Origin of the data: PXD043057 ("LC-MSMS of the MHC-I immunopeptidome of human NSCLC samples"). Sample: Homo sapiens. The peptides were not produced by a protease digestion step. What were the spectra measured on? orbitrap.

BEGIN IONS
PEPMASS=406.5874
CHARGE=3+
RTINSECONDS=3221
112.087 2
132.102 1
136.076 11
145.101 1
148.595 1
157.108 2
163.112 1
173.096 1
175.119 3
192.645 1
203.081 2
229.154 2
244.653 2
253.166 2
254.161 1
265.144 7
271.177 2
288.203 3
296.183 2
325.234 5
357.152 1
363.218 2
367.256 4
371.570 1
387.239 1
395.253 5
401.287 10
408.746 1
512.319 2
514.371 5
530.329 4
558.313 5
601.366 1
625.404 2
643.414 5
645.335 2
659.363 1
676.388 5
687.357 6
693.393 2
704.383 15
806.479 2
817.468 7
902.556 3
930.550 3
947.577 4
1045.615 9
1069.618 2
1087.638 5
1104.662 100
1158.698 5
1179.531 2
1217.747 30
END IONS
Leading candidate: RRVYEILRL
How sure: high, 99%
Could also be: none
Mods: none
Theoretical neutral mass: 1216.7404 Da
Precursor mass error: -0.0 ppm
Matched intensity: 43%
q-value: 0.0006
Source protein: Histone acetyltransferase type B catalytic subunit (HAT1, O14929)
Residues: 329-337
Protein's organism: Homo sapiens
Neutral mass: 1216.740 Da
Assigned peaks: 132.102 -> y(1), 288.203 -> y(2), 401.287 -> y(3), 514.371 -> y(4), 643.414 -> y(5), 806.479 -> y(6), 157.108 -> b(2)++, 704.383 -> b(5), 817.468 -> b(6), 930.550 -> b(7), 271.177 -> y(2)-NH3, 625.404 -> y(5)-H2O, 296.183 -> b(2)-NH3, 148.595 -> b(2)-NH3++, 395.253 -> b(3)-NH3, 558.313 -> b(4)-NH3, 687.357 -> b(5)-NH3, 1069.618 -> b(8)-NH3, 676.388 -> a(5), 902.556 -> a(7), 1217.747 -> precursor, 512.319 -> internal EILR, 112.087 -> imm(R-NH3), 136.076 -> imm(Y)